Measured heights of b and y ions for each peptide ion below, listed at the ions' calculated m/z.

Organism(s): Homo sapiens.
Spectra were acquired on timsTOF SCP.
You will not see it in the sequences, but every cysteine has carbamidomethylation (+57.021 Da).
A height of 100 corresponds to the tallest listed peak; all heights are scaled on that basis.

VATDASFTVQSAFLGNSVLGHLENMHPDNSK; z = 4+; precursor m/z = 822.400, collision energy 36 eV
545.257 [56] b6,
560.267 [73] y5,
692.325 [46] b7,
697.326 [63] y6,
793.373 [100] b8,
924.937 [69] y17^2,
1090.531 [58] y20^2,
1134.047 [49] y21^2

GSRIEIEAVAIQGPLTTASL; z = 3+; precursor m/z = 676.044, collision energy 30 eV
219.134 [16] y2,
393.211 [71] b7^2,
428.730 [80] b8^2,
478.264 [75] b9^2,
513.783 [100] b10^2,
543.289 [54] b5,
570.325 [62] b11^2,
605.350 [41] y6,
656.373 [38] b6,
702.403 [25] y7,
711.391 [68] b14^2,
759.425 [66] y8,
767.933 [42] b15^2,
785.415 [27] b7,
818.457 [46] b16^2,
856.452 [80] b8,
887.483 [37] y9,
904.499 [48] b18^2,
955.521 [29] b9,
1000.567 [14] y10,
1026.558 [57] b10,
1071.604 [43] y11

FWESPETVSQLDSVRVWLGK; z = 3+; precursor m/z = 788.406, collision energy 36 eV
334.155 [80] b2,
429.271 [81] y7^2,
463.198 [46] b3,
503.298 [41] y4,
550.230 [41] b4,
907.494 [100] y16^2,
951.010 [58] y17^2,
1015.531 [57] y18^2,
1108.571 [88] y19^2

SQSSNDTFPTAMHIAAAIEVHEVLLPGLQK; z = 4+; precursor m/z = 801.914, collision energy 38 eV
216.098 [78] b2,
303.130 [100] b3,
388.255 [89] y3,
390.162 [75] b4,
542.330 [55] y5,
567.338 [72] y10^2,
616.872 [88] y11^2,
655.414 [40] y6,
768.498 [83] y7,
867.566 [34] y8,
901.033 [90] y17^2,
969.562 [77] y18^2,
996.609 [45] y9,
1169.651 [82] y22^2

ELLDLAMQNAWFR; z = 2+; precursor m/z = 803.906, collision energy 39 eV
243.134 [89] b2,
322.187 [92] y2,
356.218 [98] b3,
471.245 [97] b4,
508.267 [28] y3,
579.304 [100] y4,
584.329 [29] b5,
655.366 [85] b6,
693.347 [54] y5,
821.405 [30] y6,
952.446 [60] y7,
1023.483 [90] y8,
1136.567 [8] y9,
1251.594 [64] y10

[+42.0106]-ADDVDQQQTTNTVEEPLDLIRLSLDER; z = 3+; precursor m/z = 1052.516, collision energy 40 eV
304.162 [27] y2,
344.109 [60] b3,
419.188 [32] y3,
443.177 [100] b4,
444.749 [57] y7^2,
501.291 [64] y8^2,
532.273 [47] y4,
557.833 [45] y9^2,
558.204 [45] b5,
615.346 [26] y10^2,
619.305 [17] y5,
686.263 [30] b6,
720.414 [49] y12^2,
732.389 [49] y6,
784.936 [32] y13^2,
814.321 [41] b7,
849.457 [27] y14^2,
942.380 [32] b8,
949.515 [40] y16^2,
1006.537 [33] y17^2,
1043.428 [31] b9,
1057.060 [35] y18^2,
1107.584 [34] y19^2,
1171.614 [45] y20^2,
1229.685 [9] y10,
1235.643 [32] y21^2,
1359.566 [31] b12